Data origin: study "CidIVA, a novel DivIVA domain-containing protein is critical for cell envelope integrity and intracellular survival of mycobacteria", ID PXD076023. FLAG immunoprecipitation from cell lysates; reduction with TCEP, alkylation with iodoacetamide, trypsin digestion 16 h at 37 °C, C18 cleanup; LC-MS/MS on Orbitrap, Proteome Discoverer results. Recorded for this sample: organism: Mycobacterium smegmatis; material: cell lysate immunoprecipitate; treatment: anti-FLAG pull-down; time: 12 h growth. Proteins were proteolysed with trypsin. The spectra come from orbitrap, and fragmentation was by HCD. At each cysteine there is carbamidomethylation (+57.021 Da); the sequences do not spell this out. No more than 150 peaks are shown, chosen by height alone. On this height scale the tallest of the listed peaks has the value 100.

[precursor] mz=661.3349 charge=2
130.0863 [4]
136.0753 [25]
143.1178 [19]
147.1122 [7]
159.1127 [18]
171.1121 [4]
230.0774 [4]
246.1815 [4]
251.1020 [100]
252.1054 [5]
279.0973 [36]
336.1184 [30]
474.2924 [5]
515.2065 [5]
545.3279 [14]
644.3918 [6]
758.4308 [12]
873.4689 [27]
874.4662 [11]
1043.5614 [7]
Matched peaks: 147.1122 y(1) +K | 246.1815 y(2) +V | 474.2924 y(4) +DL | 545.3279 y(5) +A | 644.3918 y(6) +V | 758.4308 y(7) +N | 873.4689 y(8) +D | 1043.5614 y(10) +GI | 279.0973 b(2) +DY | 336.1184 b(3) +G | 130.0863 y(1)-NH3 | 251.1020 a(2) | 143.1178 int GI-CO | 171.1121 int GI | 230.0774 int DN | 136.0753 imm. Y | 252.1054 a(2) M+1 | 874.4662 y(8) M+1
Proposed peptide: DYGIDNVADLVK
P(correct): 99%
Chemical formula: C58H92N14O21; Calculated monoisotopic mass: 1320.6561 Da; Precursor mass error: -0.7 ppm; Explained intensity: 93%; Backbone bonds with an ion: 9 of 11; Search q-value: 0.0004; Order not fixed by the main ion series: D1-Y2, D9-L10